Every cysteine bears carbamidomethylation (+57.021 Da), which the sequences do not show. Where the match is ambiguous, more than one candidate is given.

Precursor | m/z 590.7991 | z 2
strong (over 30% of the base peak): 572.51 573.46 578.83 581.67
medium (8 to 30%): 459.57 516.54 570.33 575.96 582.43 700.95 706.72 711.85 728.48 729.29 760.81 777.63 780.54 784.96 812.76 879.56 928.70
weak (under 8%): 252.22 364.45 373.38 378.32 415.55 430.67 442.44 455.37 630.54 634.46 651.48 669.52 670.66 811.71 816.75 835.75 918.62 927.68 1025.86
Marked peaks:
780.54 → y(6)+
879.56 → y(7)+
516.54 → b(5)+
373.38 → a(4)+
581.67 → parent-H2O++
Sequences that fit:
#1 GPFVDEHLMK[Label:13C(6)15N(2)] (confidence 35%)

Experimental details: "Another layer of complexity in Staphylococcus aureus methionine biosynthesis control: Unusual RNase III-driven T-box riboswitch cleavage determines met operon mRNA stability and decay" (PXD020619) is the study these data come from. Biological source: Staphylococcus aureus subsp. aureus str. Newman. Conditions of this sample: strain: Newman; material: cells; medium: chemically defined medium without methionine; treatment: methionine addition after methionine deprivation; dose: 10 mM methionine. Digestion protease: trypsin. Fragment m/z values are accurate only to about 0.5.